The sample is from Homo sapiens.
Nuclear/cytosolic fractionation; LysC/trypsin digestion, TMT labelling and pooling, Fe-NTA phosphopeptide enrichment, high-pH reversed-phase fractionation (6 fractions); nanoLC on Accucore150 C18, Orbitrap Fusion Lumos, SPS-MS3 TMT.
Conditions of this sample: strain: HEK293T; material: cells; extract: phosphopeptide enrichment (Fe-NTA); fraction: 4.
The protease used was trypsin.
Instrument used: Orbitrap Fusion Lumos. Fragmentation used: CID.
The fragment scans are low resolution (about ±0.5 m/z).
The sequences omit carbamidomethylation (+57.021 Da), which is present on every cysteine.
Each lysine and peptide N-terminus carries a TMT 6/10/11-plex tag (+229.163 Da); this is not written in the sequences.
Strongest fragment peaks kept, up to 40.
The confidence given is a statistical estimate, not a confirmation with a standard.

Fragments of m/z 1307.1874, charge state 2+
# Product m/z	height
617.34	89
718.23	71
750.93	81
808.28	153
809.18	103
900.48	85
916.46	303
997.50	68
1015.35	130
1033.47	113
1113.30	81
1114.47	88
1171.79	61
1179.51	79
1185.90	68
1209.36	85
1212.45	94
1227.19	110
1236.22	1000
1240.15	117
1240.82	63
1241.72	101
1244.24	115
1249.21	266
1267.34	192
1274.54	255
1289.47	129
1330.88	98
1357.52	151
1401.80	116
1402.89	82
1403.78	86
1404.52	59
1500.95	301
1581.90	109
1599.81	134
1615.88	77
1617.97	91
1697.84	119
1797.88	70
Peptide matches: {"EEETS(+79.97)IDVAGKPNEVTK": 0.80, "EEET(+79.97)SIDVAGKPNEVTK": 0.10}
Same sequence; the site is what is uncertain.
Source protein: Monocarboxylate transporter 1 (SLC16A1, P53985)
Position in protein: 463-479
Organism: Homo sapiens
Fragment ions for the first candidate: 916.46 y6, 1500.95 y10, 1599.81 b11-H3PO4, 1015.35 b7-H3PO4, 1697.84 b11, 1401.80 y9, 1330.88 y8, 1212.45 b8, 617.34 b3, 1114.47 b8-H3PO4, 900.48 b6-H3PO4, 1402.89 y9+i, 750.93 y10(2+), 1615.88 y11, 718.23 b4, 1797.88 y13-H3PO4